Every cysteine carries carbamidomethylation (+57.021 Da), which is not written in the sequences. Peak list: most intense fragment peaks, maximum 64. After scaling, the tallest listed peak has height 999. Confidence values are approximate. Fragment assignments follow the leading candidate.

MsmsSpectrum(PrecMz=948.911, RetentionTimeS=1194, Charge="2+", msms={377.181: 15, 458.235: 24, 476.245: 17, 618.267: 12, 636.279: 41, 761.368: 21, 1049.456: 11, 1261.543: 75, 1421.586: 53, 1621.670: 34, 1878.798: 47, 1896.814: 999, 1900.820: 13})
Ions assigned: 761.368 = y7 | 1049.456 = y9 +CQ | 1261.543 = y11 +PD | 1421.586 = y12 +C | 1621.670 = y14 +TV | 377.181 = b3 +FQT | 476.245 = b4 +V | 636.279 = b5 +C | 458.235 = b4-H2O | 618.267 = b5-H2O | 1896.814 = p
Assignment: FQTVCPDCQGEGETIR 0.90
PTMs: only the fixed ones
Bond coverage: 6 of 15
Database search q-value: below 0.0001
From protein: Uncharacterized protein (PDIGIT_LOCUS2199, A0A9W4U3C0)
Position in protein: 188-203
Taxon: Periconia digitata
Residues whose order the peaks leave open: F1-Q2, P6-D7, C8-Q9, G10-R16

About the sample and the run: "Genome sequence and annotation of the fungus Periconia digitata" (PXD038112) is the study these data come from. The specimen is from Periconia digitata. The sample: strain: Y3 (CNCM I-4278); material: mycelium. Proteolysis was carried out with trypsin. Acquired on timsTOF Pro.